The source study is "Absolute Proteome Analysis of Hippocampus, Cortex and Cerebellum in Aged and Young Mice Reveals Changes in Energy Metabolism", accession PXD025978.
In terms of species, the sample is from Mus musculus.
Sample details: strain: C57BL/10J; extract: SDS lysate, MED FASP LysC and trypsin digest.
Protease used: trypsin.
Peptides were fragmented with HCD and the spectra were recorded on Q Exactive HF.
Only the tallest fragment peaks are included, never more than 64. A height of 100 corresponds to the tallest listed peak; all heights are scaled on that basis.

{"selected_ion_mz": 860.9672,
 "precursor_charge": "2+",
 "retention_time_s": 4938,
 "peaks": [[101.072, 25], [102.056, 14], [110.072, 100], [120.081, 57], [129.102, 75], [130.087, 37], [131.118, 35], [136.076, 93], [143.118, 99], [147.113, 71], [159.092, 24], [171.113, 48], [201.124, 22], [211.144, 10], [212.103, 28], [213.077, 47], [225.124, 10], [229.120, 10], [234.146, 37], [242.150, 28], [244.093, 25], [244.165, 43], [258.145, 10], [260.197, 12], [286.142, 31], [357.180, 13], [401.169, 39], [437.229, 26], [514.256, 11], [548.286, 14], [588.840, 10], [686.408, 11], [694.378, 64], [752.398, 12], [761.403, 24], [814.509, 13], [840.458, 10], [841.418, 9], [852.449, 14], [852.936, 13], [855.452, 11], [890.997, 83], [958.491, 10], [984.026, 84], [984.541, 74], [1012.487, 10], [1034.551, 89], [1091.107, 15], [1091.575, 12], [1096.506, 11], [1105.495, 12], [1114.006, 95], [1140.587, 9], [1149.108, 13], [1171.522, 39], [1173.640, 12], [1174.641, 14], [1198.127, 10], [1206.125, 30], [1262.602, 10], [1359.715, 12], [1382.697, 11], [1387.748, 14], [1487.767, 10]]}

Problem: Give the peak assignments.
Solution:
* 147.113 = y_1 +K
* 234.146 = y_2 +S
* 548.286 = y_4 +WQ
* 1387.748 = y_11
* 694.378 = y_11++
* 171.113 = b_2 +LG
* 1173.640 = b_10
* 1359.715 = b_11 +W
* 1487.767 = b_12 +Q
* 129.102 = y_1-H2O
* 130.087 = y_1-NH3
* 143.118 = a_2
* 852.449 = prec-NH3++
* 101.072 = immonium Q
* 136.076 = immonium Y
* 159.092 = immonium W
* 1174.641 = b_10 M+1

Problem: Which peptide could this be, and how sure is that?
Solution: LGYPNPYRLVWQSK
Est. probability: 99%

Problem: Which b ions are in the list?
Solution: b2, b10, b11 and b12.

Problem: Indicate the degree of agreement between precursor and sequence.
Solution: Error in ppm: +5.9 (calculated m/z 860.9621).